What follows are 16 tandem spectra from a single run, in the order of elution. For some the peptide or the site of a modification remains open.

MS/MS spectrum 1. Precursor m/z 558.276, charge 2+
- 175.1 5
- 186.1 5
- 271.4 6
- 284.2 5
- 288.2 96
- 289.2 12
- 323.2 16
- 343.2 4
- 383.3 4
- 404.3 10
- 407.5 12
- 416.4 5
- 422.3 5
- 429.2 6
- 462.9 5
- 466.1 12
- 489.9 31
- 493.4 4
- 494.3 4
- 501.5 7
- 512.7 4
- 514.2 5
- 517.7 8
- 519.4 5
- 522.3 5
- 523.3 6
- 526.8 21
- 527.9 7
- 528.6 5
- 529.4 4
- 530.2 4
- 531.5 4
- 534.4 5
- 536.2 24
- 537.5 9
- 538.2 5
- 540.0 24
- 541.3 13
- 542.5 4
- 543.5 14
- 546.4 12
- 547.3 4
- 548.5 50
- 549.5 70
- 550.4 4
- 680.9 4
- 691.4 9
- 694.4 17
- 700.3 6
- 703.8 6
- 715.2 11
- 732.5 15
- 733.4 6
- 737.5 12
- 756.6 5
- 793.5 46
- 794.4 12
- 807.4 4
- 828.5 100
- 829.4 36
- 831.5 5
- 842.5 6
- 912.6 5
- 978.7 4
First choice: unassigned

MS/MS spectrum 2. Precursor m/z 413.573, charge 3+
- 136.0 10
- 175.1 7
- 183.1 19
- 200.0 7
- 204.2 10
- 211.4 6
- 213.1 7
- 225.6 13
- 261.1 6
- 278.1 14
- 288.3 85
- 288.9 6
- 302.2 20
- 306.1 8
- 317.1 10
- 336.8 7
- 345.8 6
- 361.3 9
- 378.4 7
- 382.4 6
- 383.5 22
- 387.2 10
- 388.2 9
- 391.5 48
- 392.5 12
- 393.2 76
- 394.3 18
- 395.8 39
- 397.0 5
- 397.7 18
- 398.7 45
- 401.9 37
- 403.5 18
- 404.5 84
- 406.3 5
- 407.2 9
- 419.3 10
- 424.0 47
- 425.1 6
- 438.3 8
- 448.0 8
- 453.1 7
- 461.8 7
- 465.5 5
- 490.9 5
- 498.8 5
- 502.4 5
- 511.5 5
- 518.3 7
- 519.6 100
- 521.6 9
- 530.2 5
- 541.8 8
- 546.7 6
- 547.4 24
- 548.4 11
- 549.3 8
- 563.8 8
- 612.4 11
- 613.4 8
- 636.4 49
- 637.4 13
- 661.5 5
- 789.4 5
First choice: no confident match

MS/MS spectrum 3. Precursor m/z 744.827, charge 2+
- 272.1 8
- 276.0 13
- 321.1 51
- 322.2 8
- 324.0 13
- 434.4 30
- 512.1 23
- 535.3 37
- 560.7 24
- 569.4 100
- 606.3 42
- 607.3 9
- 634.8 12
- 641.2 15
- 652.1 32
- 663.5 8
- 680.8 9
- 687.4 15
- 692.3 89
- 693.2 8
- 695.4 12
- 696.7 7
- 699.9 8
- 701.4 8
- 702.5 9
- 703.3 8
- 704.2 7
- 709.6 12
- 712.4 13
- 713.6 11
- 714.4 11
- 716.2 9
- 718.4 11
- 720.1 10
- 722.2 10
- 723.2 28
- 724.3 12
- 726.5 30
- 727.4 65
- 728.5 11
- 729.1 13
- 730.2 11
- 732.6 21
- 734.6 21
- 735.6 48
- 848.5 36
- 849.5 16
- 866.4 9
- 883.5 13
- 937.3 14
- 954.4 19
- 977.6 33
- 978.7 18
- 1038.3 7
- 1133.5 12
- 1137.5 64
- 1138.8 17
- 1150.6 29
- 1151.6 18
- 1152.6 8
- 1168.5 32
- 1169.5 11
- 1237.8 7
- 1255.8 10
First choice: (cam)-YMC(cam)ENQATISSK
Probability: 55%
Next best: YM(cam)C(cam)ENQATISSK, 20%
The doubt is over which residue is modified.
Ions assigned (top candidate): 569.4 y10²⁺, 1137.5 y10, 321.1 y3, 735.6 precursor-H2O²⁺, 606.3 y6, 535.3 y5, 848.5 y8, 977.6 y9, 1168.5 b9, 434.4 y4, 1150.6 b9-H2O, 512.1 b3, 734.6 y7, 954.4 b7, 1151.6 b9-H2O isotope, 978.7 y9 isotope, 849.5 y8 isotope, 641.2 b4, 937.3 b7-NH3, 883.5 b6, 324.0 a2, 634.8 y11²⁺, 1169.5 b9 isotope, 607.3 y6 isotope, 866.4 b6-NH3, 1038.3 b8-NH3

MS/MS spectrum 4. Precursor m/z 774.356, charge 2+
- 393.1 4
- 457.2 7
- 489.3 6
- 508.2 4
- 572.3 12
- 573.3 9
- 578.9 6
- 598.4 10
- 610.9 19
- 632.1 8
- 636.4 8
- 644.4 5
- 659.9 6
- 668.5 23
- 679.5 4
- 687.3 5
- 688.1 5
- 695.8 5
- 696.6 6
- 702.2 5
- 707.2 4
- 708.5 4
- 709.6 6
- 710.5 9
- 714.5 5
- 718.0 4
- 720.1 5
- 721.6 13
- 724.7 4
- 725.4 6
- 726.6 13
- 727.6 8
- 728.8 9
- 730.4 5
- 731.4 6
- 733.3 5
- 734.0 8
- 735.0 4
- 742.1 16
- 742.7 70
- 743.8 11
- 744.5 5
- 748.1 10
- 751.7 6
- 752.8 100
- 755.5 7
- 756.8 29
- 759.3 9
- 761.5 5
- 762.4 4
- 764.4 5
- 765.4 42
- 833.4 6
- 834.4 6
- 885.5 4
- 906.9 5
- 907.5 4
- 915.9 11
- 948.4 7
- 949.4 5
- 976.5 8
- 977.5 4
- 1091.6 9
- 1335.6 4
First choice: LVDSK(cam)NFDDYM(ox)K
Probability: 65%
Next best: LVD(cam)SKNFDDYM(ox)K, 5%
The doubt is over which residue is modified.
Ions assigned (top candidate): 765.4 precursor-H2O²⁺, 668.5 y10²⁺, 610.9 y9²⁺, 572.3 y4, 1091.6 b9, 976.5 b8, 948.4 y7, 457.2 y3, 687.3 y5, 949.4 y7 isotope, 714.5 b6, 1335.6 y10, 718.0 y11²⁺, 977.5 b8 isotope

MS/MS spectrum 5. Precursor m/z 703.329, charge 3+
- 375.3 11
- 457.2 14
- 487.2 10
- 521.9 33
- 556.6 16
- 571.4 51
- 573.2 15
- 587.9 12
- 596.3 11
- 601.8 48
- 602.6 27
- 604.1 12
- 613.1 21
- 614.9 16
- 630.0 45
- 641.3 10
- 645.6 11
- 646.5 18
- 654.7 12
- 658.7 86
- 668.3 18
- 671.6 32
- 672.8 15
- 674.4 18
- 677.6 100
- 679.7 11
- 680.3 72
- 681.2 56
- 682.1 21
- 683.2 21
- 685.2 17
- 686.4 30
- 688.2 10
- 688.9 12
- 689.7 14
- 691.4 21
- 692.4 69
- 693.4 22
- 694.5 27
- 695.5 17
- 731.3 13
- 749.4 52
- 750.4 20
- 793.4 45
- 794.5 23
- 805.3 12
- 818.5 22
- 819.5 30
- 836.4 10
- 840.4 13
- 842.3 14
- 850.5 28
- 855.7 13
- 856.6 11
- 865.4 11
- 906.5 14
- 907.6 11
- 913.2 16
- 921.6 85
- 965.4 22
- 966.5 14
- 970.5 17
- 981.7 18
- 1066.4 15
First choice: KH(cam)NNC(cam)MAEC(cam)LTPTIYAK
Probability: 25%
Next best: K(cam)HNNC(cam)MAEC(cam)LTPTIYAK, 20%; (cam)-KHNNC(cam)MAEC(cam)LTPTIYAK, 15%; KHNNC(cam)M(cam)AEC(cam)LTPTIYAK, 5%
The doubt is over which residue is modified.
Ions assigned (top candidate): 658.7 b10²⁺, 692.4 y6, 601.8 b9²⁺, 793.4 y7, 521.9 b8²⁺, 794.5 y7 isotope, 693.4 y6 isotope, 674.4 y6-H2O, 981.7 b16²⁺ or y16-H2O²⁺, 913.2 b7, 906.5 y8, 842.3 b6, 457.2 b7²⁺, 836.4 y14²⁺

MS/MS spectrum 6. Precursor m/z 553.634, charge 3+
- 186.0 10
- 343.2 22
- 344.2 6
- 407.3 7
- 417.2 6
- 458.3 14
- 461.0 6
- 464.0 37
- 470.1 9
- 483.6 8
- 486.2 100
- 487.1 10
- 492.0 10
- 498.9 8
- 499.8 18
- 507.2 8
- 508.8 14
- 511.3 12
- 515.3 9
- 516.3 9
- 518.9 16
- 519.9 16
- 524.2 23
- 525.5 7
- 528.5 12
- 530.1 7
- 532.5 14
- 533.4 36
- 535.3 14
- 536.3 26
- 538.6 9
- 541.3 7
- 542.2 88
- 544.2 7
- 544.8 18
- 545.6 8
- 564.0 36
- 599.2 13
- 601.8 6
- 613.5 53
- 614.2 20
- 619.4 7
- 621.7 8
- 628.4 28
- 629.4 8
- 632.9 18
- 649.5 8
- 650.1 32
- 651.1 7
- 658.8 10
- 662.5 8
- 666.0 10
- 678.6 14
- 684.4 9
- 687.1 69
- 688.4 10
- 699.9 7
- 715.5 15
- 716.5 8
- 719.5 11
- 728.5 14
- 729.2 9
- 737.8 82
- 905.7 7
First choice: ANTFVAELK(cam)GLDPAR
Probability: 75%
Ions assigned: 737.8 y13²⁺, 687.1 y12²⁺, 613.5 y11²⁺, 464.0 y8²⁺, 533.4 b5, 564.0 y10²⁺, 650.1 b12-H2O²⁺, 628.4 y6, 343.2 y3, 544.8 b10²⁺, 458.3 y4, 528.5 y9²⁺, 658.8 b12²⁺, 186.0 b2, 516.3 b9²⁺ or b5-NH3, 515.3 b5-H2O, 629.4 y6 isotope, 407.3 y7²⁺, 530.1 y14³⁺, 417.2 b4-NH3

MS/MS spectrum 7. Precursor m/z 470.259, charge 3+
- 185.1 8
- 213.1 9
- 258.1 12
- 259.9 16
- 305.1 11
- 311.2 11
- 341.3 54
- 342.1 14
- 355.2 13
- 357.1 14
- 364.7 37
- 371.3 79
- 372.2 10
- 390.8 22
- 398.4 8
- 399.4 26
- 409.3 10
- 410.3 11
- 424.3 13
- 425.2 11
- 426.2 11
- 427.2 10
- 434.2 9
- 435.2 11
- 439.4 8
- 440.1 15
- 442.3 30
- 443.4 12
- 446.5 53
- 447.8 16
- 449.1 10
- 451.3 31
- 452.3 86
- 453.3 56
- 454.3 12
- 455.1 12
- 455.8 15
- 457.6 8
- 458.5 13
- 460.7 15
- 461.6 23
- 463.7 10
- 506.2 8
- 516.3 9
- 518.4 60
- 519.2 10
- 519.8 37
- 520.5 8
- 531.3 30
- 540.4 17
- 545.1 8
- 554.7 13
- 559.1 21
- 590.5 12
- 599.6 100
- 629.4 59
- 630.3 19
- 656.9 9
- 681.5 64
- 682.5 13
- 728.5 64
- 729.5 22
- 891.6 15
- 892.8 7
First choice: (cam)-PPYTIVYFPVR
Probability: 65%
Ions assigned: 371.3 y3, 728.5 b6, 681.5 y5, 518.4 y4, 629.4 b5, 341.3 y5²⁺, 446.5 b7²⁺, 364.7 b6²⁺, 519.8 b8²⁺, 390.8 y6²⁺, 729.5 b6 isotope, 630.3 b5 isotope, 259.9 y4²⁺, 891.6 b7, 682.5 y5 isotope, 519.2 y4 isotope, 372.2 y3 isotope, 516.3 b4

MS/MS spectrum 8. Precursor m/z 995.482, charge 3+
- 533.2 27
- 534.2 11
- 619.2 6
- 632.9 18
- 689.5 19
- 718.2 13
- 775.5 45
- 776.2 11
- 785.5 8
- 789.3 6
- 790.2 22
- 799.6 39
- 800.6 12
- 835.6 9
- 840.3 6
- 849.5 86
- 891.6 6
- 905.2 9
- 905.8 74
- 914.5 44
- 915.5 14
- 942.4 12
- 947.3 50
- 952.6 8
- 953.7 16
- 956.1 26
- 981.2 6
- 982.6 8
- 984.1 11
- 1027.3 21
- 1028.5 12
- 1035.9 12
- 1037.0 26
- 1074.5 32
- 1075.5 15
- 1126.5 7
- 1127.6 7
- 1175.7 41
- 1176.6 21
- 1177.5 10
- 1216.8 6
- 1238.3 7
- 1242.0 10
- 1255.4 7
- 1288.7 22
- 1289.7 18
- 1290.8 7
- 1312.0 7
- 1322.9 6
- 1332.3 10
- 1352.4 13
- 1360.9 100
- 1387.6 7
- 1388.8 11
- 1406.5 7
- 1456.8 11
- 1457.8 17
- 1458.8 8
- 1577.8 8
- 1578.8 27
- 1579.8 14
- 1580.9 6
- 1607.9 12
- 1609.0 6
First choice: AGHPFM(cam)WNEHLGYVLTC(cam)PSNLGTGLR
Probability: 35%
Next best: AGHPFMWNE(cam)HLGYVLTC(cam)PSNLGTGLR, 20%; AGHPFMWNEH(cam)LGYVLTC(cam)PSNLGTGLR, 10%; AGH(cam)PFMWNEHLGYVLTC(cam)PSNLGTGLR, 5%
The doubt is over which residue is modified.
Ions assigned (top candidate): 905.8 b15²⁺, 914.5 y9, 1175.7 y11, 799.6 b13²⁺, 1074.5 y10, 956.1 b16²⁺, 1288.7 y12, 1176.6 y11 isotope, 689.5 b11²⁺, 632.9 b10²⁺, 1289.7 y12 isotope, 1075.5 y10 isotope, 915.5 y9 isotope, 718.2 b12²⁺, 1607.9 y15, 1035.9 b17²⁺, 1242.0 b21²⁺, 1238.3 y21²⁺, 1127.6 b9, 1387.6 y13, 1609.0 y15 isotope

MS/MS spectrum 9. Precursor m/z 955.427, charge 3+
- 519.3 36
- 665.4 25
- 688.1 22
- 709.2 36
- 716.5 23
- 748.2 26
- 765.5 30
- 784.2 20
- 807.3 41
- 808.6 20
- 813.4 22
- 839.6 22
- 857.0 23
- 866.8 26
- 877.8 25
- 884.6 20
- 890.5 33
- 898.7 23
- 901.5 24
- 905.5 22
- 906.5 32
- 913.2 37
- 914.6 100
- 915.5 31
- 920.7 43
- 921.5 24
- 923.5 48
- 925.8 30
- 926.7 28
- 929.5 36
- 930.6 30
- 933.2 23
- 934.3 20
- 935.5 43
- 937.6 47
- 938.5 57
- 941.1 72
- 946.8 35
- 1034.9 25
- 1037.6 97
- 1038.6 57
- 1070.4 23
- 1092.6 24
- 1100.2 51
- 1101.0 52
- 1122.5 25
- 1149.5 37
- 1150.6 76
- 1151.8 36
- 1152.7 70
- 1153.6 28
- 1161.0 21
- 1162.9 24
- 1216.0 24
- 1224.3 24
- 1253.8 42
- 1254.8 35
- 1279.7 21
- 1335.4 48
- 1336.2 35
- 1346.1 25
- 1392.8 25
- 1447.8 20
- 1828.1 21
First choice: LDW(diox)SHNFTNMLGYTDPQFTELM(ox)R
Probability: 25%
Next best: LDWSHNFTNM(diox)LGYTDPQFTELM(ox)R, 5%
The doubt is over which residue is modified.
Ions assigned (top candidate): 914.6 b15²⁺, 1037.6 y8, 1152.7 y9, 1038.6 y8 isotope, 1253.8 y10, 519.3 y8²⁺, 709.2 y11²⁺, 1254.8 y10 isotope, 1153.6 y9 isotope, 665.4 y5, 1216.0 b20²⁺, 857.0 b14²⁺, 905.5 b15-H2O²⁺

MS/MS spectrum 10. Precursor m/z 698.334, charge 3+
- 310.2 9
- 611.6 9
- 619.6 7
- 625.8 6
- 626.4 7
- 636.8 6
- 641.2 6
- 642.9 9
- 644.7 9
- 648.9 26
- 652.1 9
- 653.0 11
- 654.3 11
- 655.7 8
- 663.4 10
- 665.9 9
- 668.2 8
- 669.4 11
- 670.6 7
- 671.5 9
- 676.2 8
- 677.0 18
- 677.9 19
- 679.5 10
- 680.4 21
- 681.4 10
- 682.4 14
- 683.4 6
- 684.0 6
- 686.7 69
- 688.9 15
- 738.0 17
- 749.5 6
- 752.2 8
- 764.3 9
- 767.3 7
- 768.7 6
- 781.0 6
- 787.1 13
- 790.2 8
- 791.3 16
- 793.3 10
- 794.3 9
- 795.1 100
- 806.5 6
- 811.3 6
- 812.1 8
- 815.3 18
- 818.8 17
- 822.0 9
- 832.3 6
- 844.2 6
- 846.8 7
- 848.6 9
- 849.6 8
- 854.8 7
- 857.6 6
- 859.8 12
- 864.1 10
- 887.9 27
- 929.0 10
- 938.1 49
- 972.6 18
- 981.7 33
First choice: (cam)-YKAISDELDHALNDMTSI
Probability: 15%
Next best: YKAISDELDH(cam)ALNDMTSI, 5%; YK(cam)AISDELDHALNDMTSI, 5%; YKAISDELD(cam)HALNDMTSI, 5%
The doubt is over which residue is modified.
Ions assigned (top candidate): 938.1 b16²⁺, 981.7 b17²⁺, 864.1 y8 or b7, 793.3 y7, 679.5 y12²⁺, 822.0 b14²⁺, 764.3 b13²⁺

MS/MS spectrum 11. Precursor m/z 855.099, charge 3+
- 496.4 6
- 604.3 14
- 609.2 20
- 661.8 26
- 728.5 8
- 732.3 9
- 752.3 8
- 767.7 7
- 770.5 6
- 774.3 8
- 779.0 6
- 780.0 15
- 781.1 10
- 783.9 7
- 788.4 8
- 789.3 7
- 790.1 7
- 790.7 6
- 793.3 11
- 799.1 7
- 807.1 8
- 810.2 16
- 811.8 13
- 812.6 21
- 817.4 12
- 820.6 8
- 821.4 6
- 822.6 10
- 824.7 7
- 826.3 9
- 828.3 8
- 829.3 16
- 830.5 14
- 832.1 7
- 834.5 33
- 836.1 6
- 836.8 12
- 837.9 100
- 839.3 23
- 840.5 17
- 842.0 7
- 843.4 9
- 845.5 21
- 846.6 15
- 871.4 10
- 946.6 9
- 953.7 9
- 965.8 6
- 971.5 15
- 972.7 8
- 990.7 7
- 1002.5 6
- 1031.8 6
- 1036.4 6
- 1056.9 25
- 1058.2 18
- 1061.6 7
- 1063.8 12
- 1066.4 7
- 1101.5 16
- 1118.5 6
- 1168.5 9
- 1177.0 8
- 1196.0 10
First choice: LNEH(cam)FLNTTDFLDTIKSNLDR
Probability: 15%
Next best: LNE(cam)HFLNTTDFLDTIKSNLDR, 10%; (cam)-LNEHFLNTTDFLDTIKSNLDR, 5%; LNEHFLNTTD(cam)FLDTIKSNLDR, 5%
The doubt is over which residue is modified.
Ions assigned (top candidate): 661.8 y11²⁺, 845.5 y7, 971.5 b16-H2O²⁺, 604.3 y5, 946.6 y8, 1168.5 y19²⁺, 732.3 y6, 752.3 b12²⁺, 1061.6 y9

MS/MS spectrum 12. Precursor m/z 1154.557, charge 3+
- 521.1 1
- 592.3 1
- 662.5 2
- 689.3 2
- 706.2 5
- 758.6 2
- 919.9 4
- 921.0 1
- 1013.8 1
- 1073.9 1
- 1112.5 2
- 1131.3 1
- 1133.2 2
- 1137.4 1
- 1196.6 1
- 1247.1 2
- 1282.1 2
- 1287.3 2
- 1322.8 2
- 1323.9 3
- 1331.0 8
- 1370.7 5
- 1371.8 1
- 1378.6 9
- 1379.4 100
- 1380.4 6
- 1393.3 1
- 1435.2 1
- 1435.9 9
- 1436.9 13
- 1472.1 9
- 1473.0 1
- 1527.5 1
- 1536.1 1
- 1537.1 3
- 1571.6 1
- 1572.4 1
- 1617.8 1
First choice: C(cam)C(cam)AEANPPAC(cam)YGTVLAEFQPLVEEPK(cam)NLVK
Probability: 15%
Next best: C(cam)C(cam)AEANPPAC(cam)YGTVLAEFQPLVE(cam)EPKNLVK, 10%; C(cam)C(cam)AEANPPAC(cam)YGTVLAEFQPLVEE(cam)PKNLVK, 10%
The doubt is over which residue is modified.
Ions assigned (top candidate): 1435.9 y25²⁺, 1378.6 y24²⁺, 706.2 b6, 919.9 y24³⁺, 689.3 b6-NH3, 1112.5 y9

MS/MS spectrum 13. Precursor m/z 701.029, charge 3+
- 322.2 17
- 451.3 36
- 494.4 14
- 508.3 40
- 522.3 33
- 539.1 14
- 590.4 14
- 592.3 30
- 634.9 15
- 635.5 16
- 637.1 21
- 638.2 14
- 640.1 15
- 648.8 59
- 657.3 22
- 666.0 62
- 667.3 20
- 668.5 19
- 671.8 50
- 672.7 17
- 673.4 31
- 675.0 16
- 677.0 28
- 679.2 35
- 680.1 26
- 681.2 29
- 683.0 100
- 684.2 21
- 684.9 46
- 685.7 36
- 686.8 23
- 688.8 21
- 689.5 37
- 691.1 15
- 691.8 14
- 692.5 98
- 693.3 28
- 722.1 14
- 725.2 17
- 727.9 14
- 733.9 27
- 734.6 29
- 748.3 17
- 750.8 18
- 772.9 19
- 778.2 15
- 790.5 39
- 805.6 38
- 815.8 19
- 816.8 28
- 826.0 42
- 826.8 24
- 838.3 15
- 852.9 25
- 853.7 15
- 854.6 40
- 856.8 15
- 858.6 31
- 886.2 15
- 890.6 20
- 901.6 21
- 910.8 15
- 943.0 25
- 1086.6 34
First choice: DNSLNHEYLPILGLAEFR
Probability: 99%
Theoretical neutral mass: 2100.0640 Da
Organism: Mus musculus
Peptide ends: one end was not made by the enzyme
Ions assigned: 692.5 y6, 648.8 b11²⁺, 826.0 b15²⁺, 508.3 y9²⁺, 790.5 b14²⁺, 805.6 y7, 451.3 y3, 1086.6 b9, 522.3 y4, 592.3 b10²⁺, 681.2 b6, 693.3 y6 isotope, 733.9 b13²⁺, 890.6 b16²⁺, 322.2 y2, 635.5 y5

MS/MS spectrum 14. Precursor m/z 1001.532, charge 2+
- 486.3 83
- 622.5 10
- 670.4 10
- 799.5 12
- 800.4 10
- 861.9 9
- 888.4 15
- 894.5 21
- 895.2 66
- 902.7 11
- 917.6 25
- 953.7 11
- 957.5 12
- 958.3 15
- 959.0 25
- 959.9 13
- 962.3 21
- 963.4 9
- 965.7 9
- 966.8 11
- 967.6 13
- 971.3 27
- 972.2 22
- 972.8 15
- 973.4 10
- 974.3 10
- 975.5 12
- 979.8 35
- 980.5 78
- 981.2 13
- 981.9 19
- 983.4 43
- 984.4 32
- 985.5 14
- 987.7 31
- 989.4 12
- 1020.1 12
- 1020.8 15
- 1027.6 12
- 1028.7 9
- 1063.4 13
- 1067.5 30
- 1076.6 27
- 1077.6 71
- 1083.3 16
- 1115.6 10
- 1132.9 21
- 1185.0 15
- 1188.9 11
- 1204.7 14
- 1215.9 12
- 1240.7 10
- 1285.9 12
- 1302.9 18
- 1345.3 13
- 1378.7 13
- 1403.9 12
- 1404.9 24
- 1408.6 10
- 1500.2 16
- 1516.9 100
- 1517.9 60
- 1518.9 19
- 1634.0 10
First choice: unidentified

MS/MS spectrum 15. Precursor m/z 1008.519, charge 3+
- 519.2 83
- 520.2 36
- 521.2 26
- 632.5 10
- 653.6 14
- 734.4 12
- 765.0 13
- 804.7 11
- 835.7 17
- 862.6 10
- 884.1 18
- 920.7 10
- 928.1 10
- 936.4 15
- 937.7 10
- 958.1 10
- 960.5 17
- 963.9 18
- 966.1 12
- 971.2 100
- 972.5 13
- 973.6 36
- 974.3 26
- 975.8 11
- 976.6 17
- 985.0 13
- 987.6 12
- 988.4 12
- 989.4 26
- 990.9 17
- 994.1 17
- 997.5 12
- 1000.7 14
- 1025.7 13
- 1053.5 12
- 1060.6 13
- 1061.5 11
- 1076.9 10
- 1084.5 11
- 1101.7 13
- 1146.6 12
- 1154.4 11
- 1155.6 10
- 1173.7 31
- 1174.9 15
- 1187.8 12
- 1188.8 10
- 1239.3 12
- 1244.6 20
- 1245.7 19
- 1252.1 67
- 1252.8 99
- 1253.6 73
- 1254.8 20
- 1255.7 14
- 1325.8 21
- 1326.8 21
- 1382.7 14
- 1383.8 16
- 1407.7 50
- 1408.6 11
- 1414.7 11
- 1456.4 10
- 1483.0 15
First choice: IPYFPANQEILQKVEVEYETLPGW(diox)K
Probability: 85%
Theoretical neutral mass: 3022.5328 Da
Organism: Mus musculus
Ions assigned: 971.2 y24³⁺, 519.2 y4, 1252.1 y21²⁺, 1407.7 y23²⁺, 520.2 y4 isotope, 973.6 y16-H2O²⁺, 1173.7 b10, 1325.8 y22²⁺, 1174.9 b10 isotope, 1382.7 y11, 1060.6 b9, 1187.8 b20-H2O²⁺, 1414.7 b12, 1154.4 y9, 632.5 y5

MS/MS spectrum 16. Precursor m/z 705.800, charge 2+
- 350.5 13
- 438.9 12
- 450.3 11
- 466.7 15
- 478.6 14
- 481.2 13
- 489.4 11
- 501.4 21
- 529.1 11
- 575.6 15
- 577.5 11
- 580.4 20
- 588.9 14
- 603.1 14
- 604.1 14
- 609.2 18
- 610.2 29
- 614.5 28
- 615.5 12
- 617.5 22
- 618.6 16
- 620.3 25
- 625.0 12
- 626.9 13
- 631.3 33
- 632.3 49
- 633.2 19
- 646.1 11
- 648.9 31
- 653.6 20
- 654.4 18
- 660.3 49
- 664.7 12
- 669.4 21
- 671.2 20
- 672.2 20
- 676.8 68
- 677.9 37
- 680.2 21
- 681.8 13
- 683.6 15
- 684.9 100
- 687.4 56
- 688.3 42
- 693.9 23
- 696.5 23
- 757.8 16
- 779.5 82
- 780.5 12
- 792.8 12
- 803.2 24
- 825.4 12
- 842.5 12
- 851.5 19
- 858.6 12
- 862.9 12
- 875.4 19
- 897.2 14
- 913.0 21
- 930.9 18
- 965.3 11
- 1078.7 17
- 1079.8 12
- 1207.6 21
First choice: C(pyrocam)LEDMFDALEGK
Probability: 45%
Ions assigned: 779.5 y7, 632.3 b5 or y6, 501.4 b4, 1207.6 b10, 1078.7 b9, 1079.8 b9 isotope, 780.5 y7 isotope, 965.3 b8

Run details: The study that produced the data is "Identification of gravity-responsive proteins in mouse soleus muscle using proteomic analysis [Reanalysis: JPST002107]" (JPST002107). organism=Mus musculus. The sample: strain: C57BL/6J; material: soleus muscle; treatment: hypergravity. Protease: trypsin. Measurements were performed with LTQ Orbitrap Elite as the instrument. Fragment masses are of low resolution, good to about 0.5 m/z.